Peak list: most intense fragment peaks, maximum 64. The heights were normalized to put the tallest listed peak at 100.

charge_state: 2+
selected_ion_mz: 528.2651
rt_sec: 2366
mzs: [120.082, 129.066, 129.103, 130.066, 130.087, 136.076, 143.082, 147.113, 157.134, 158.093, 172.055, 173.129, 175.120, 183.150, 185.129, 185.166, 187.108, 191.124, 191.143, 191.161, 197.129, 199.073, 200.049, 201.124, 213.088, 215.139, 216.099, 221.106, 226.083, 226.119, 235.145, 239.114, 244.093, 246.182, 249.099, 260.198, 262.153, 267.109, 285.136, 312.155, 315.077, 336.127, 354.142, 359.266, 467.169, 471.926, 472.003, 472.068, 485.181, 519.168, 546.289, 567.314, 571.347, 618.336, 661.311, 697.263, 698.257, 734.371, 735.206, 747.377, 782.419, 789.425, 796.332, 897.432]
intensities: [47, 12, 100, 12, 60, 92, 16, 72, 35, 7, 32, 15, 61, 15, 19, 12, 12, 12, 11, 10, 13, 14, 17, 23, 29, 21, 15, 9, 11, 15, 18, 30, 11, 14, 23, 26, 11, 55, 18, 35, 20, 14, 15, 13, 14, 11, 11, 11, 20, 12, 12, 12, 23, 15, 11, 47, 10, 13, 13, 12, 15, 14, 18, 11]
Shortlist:
#1 HESMPDVLK 99%
Modifications: none | Elemental formula: C45H74N12O15S | Calculated mass: 1054.5117 Da | Error: +3.7 ppm | Bonds covered: 6 of 8 | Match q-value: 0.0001 | Precursor neutral mass: 1054.516 Da | Residues the ladder does not order: H1-E2, P5-D6
Assignments: 129.103 y1-H2O, 147.113 y1, 130.087 y1-NH3, 267.109 b2, 697.263 b6, 312.155 internal PDV, 239.114 a2, 260.198 y2, 249.099 b2-H2O, 571.347 y5, 485.181 b4, 796.332 b7, 354.142 b3, 789.425 y7, 467.169 b4-H2O, 359.266 y3

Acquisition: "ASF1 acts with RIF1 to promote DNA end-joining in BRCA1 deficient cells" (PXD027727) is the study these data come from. Sampled organism(s): Homo sapiens. Conditions of this sample: strain: HEK293T; material: cells; genotype: SFB tag knock-in at endogenous RIF1 N-terminus; treatment: bait: SFB-RIF1; extract: chromatin fraction, tandem affinity purification. Digestion was done with trypsin. Acquisition: HCD on Q Exactive HF.